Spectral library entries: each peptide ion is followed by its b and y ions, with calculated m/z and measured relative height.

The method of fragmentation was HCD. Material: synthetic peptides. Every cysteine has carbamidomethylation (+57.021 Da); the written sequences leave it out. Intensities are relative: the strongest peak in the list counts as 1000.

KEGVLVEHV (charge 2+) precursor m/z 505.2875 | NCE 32
118.086,39 "y1"
255.145,1000 "y2"
258.145,156 "b2"
315.166,39 "b3"
384.188,442 "y3"
414.235,91 "b4"
446.748,779 "b8++"
483.256,221 "y4"
527.319,104 "b5"
596.340,364 "y5"
626.387,169 "b6"
695.409,65 "y6"
752.430,818 "y7"
755.430,597 "b7"
881.473,636 "y8"
892.489,104 "b8"

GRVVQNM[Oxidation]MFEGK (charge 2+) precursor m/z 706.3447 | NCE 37
147.113,350 "y1"
204.134,1000 "y2"
214.130,110 "b2"
313.198,70 "b3"
327.688,110 "b6++"
333.177,270 "y3"
401.205,410 "b7++"
412.267,160 "b4"
480.245,230 "y4"
540.325,190 "b5"
611.286,80 "y5"
654.368,480 "b6"
801.404,300 "b7"
932.444,220 "b8"
1079.512,80 "b9"
1099.491,30 "y9"
1208.555,80 "b10"
1265.577,40 "b11"

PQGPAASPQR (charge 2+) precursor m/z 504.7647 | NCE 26
175.119,20 "y1"
226.119,540 "b2"
283.140,160 "b3"
363.698,40 "y7++"
392.209,40 "y8++"
400.230,70 "y3"
451.230,20 "b5"
456.238,90 "y9++"
487.262,180 "y4"
522.267,50 "b6"
558.299,60 "y5"
609.299,20 "b7"
629.337,30 "y6"
726.389,230 "y7"
783.411,1000 "y8"
911.469,70 "y9"

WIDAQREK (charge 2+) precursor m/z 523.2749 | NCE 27
147.113,30 "y1"
300.171,170 "b2"
316.180,10 "y5++"
373.693,70 "y6++"
415.198,60 "b3"
430.235,90 "y7++"
432.257,30 "y3"
560.315,50 "y4"
631.352,160 "y5"
746.379,1000 "y6"
770.394,10 "b6"
859.463,150 "y7"
899.437,30 "b7"

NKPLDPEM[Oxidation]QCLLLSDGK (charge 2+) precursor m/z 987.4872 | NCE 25
204.134,71 "y2"
243.145,143 "b2"
406.193,143 "y4"
519.277,71 "y5"
568.309,500 "b5"
866.418,1000 "y15++"
1406.665,571 "y12"
1731.829,214 "y15"